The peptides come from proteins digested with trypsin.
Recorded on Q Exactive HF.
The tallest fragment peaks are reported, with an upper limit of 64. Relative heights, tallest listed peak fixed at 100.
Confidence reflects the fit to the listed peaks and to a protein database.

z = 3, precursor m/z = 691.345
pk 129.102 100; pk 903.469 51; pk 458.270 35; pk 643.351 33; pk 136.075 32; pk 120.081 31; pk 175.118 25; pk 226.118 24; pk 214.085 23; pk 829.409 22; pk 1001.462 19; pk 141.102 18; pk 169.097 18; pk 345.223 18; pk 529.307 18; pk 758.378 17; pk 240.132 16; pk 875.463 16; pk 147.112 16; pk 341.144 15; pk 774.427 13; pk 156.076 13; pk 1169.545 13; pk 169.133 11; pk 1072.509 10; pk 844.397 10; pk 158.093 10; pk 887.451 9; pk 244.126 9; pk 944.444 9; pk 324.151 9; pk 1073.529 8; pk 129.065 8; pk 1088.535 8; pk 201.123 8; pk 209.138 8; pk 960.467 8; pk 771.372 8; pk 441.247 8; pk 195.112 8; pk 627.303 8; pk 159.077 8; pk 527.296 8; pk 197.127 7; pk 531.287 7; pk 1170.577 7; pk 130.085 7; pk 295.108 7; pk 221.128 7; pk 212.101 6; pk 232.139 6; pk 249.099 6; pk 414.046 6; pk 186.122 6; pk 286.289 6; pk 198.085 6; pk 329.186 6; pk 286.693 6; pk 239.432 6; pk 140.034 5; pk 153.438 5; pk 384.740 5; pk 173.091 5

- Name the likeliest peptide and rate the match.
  {"GGVLRQYEPAGDADNAPVSR": "confident, 99%"}

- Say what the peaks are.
  immonium Y: 136.08
y1-NH3: 158.09
y1: 175.12
a3: 186.12
y4-NH3^2: 221.13
internal PAG: 226.12
internal PAGD: 341.14
y4-NH3: 441.25
y4: 458.27
y5: 529.31
y6: 643.35
y7: 758.38
b7: 774.43
y8: 829.41
b8: 903.47
y9: 944.44
y10: 1001.46
y11: 1072.51
y12: 1169.55